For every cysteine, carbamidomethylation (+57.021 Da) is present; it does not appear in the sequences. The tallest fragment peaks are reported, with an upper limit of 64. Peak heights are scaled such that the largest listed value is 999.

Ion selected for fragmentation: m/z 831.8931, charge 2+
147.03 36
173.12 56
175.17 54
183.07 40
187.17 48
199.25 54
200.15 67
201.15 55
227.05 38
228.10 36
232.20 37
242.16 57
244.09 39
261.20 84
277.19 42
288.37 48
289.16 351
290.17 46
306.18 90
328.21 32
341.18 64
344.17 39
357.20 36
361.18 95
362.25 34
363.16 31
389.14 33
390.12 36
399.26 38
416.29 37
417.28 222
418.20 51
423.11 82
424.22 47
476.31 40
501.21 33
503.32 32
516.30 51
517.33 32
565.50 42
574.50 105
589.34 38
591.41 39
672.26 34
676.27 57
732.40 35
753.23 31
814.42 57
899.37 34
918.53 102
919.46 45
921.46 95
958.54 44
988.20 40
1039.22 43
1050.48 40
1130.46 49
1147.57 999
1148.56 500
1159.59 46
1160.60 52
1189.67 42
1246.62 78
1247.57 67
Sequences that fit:
#1 (+27.99)-FIQVPENMSIDEGR (85%)
Modified residues: formylation on the N-terminus | Chemical formula: C71H111N19O25S | Error: -0.2 ppm | Share of listed intensity explained: 63% | Bond coverage: 11 of 13 | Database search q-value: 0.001 | Protein: Myotilin (MYOT, Q9UBF9) | Protein positions: 252-265 | Protein's organism: Homo sapiens
Peak assignments: 175.17 is y1, 232.20 is y2, 261.20 is a2, 289.16 is b2, 344.17 is y3-NH3, 361.18 is y3, 362.25 is y3 M+1, 399.26 is b3-H2O, 417.28 is b3, 418.20 is b3 M+1, 476.31 is y4, 516.30 is b4, 574.50 is y10 2+, 589.34 is y5, 676.27 is y6, 921.46 is y8, 1050.48 is y9, 1130.46 is y10-NH3, 1147.57 is y10, 1148.56 is y10 M+1, 1159.59 is a10, 1246.62 is y11, 1247.57 is y11 M+1

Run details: Species: Homo sapiens. Label-free proteomic profiling of healthy human skeletal muscle biopsies from two groups, to describe molecular differences in muscle under physiological conditions. The proteomes of the two groups were compared as part of a combined morphological, transcriptomic and proteomic study. Sample details: material: skeletal muscle biopsy; clinical group: healthy (no neuromuscular disorder); extract: whole tissue protein lysate, tryptic digest. Proteins were digested with trypsin. Run on Orbitrap Fusion Lumos, fragmented with HCD. The fragment scans are low resolution (about ±0.5 m/z).